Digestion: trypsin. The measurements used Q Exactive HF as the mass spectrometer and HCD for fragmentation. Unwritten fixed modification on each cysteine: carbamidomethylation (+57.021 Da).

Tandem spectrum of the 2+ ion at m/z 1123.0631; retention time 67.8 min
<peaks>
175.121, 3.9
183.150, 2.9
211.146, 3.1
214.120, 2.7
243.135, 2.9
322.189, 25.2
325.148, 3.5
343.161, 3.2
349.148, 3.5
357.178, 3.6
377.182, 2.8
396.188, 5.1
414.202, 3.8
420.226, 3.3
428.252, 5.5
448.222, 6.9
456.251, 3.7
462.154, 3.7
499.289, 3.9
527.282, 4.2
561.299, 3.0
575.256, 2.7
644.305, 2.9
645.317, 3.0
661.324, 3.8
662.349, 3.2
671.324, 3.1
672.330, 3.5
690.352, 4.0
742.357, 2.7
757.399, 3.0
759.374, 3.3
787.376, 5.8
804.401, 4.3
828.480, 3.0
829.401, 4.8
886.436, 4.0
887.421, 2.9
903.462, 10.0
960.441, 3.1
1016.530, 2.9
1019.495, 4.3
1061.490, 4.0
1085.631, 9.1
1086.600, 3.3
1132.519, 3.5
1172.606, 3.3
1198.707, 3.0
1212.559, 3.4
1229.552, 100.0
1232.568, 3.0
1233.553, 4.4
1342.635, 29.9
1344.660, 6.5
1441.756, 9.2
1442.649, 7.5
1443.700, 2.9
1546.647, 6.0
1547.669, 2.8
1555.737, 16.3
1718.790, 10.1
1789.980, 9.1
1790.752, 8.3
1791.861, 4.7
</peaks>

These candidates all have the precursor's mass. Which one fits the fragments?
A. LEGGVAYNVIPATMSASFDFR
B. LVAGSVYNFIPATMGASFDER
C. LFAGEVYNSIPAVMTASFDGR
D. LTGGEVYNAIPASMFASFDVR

Option A.

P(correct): 99%
Ions assigned: 1229.552 [y11+] | 1342.635 [y12+] | 322.189 [y2+] | 1555.737 [y14+] | 1718.790 [y15+] | 903.462 [b9+] | 448.222 [internal VAYN] | 787.376 [b8-NH3+] | 428.252 [a5+] | 829.401 [y7+] | 1791.861 [b18-NH3+] | 804.401 [b8+] | 527.282 [b6+] | 886.436 [b9-NH3+] | 1061.490 [y9+] | 690.352 [b7+] | 499.289 [a6+] | 175.121 [y1+] | 456.251 [b5+] | 357.178 [b4+] | 672.330 [b7-H2O+] | 1132.519 [y10+] | 1212.559 [y11-NH3+] | 343.161 [internal EGGV] | 960.441 [y8+] | 671.324 [y5+] | 211.146 [internal IP] | 183.150 [internal IP-CO] | 243.135 [b2+] | 1016.530 [b10+] | 377.182 [internal YNV] | 214.120 [internal NV] | 742.357 [y6+]